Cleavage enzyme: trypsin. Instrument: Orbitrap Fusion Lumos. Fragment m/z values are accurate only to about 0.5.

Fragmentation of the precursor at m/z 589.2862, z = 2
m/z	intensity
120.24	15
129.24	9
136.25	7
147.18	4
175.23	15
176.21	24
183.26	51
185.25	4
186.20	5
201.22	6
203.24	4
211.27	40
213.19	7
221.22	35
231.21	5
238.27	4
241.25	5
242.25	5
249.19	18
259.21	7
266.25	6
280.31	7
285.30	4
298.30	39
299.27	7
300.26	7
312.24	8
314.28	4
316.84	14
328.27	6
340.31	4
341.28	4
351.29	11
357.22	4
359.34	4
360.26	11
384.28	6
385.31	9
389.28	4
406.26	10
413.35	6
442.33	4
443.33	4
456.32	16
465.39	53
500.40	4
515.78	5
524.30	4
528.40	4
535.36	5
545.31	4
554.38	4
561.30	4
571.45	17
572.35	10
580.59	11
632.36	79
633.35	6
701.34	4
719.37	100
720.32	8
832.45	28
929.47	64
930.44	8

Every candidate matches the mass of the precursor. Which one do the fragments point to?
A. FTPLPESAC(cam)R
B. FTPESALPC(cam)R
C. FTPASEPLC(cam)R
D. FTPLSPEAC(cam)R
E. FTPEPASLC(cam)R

The answer is D. In terms of matched b and y ions, the counts are 9 for A, 8 for B, 8 for C, 12 for D and 8 for E.

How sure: 99%
Ion assignments:
175.23: y1
221.22: a2
231.21: b2-H2O
249.19: b2
316.84: y5++
328.27: b3-H2O
351.29: y6-H2O++
360.26: y6++
389.28: y3-NH3
406.26: y3
456.32: y8-H2O++
465.39: y8++
515.78: y9++
528.40: b5-H2O
535.36: y4
580.59: p-H2O++
632.36: y5
633.35: y5 M+1
701.34: y6-H2O
719.37: y6
720.32: y6 M+1
832.45: y7
929.47: y8
930.44: y8 M+1